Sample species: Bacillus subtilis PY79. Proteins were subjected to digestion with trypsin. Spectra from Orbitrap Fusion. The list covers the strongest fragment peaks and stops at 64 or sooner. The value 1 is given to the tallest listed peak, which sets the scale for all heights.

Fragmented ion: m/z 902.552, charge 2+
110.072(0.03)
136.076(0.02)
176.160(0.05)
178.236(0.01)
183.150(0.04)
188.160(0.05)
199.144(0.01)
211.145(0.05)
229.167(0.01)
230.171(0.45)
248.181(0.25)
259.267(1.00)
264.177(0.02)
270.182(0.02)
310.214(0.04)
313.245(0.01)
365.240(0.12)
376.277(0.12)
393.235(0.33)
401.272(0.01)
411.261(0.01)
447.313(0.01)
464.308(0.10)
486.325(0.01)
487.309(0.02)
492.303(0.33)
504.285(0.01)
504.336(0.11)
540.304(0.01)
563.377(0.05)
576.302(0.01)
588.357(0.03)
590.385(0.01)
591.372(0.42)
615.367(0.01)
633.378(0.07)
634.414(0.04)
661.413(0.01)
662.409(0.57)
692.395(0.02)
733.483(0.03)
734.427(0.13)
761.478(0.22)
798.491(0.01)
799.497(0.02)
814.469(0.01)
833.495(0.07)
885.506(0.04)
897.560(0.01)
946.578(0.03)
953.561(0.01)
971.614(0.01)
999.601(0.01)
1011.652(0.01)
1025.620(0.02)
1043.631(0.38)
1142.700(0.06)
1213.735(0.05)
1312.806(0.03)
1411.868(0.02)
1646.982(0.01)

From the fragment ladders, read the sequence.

The neutral mass calculated from the precursor m/z 902.552 and charge 2+ is 1803.089 Da.

y-ion series, C-terminus onward, starting at 19.018 (water plus a proton):
y1 376.277: +357.259 = K(+229.16)
y2 504.336: +128.059 = Q
y3 633.378: +129.042 = E
y4 734.427: +101.049 = T
y5 833.495: +99.068 = V
y6 946.578: +113.083 = L/I
y7 1043.631: +97.053 = P
y8 1142.700: +99.069 = V
y9 1213.735: +71.035 = A
y10 1312.806: +99.071 = V
y11 1411.868: +99.062 = V
The last y ion falls 392.23 short of MH+, which corresponds to Y with the terminal +229.16

b ions read from the N-terminal end; the starting point is a proton (1.007):
b1 393.235: +392.228 = Y with the terminal +229.16
b2 492.303: +99.068 = V
b3 591.372: +99.069 = V
b4 662.409: +71.037 = A
b5 761.478: +99.069 = V
b7 971.614: +210.136 = tentatively L/I + P, order unknown

So the match is [TMT6plex]-YVVAVPLVTEQK[TMT6plex], and its mass works out to 1803.091 Da. The steps do not tell L from I, so the letters chosen there are not shown by the ladders.

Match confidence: 99%
Interpreted peaks: 662.409 is b(4), 230.171 is cleaved tag, 591.372 is b(3), 1043.631 is y(7), 492.303 is b(2), 393.235 is b(1), 761.478 is b(5), 734.427 is y(4), 376.277 is y(1), 365.240 is a(1), 504.336 is y(2), 464.308 is a(2), 833.495 is y(5), 633.378 is y(3), 1142.700 is y(8), 563.377 is a(3), 211.145 is internal-PL, 1213.735 is y(9), 634.414 is a(4), 310.214 is internal-VPL, 183.150 is internal-PL-CO, 733.483 is a(5), 1312.806 is y(10), 946.578 is y(6), 487.309 is y(2)-NH3, 270.182 is internal-VVA, 136.076 is Imm-Y, 1025.620 is y(7)-H2O, 1411.868 is y(11), 540.304 is internal-PLVTE, 971.614 is b(7), 411.261 is internal-PLVT, 615.367 is y(3)-H2O, 199.144 is internal-VV, 486.325 is y(2)-H2O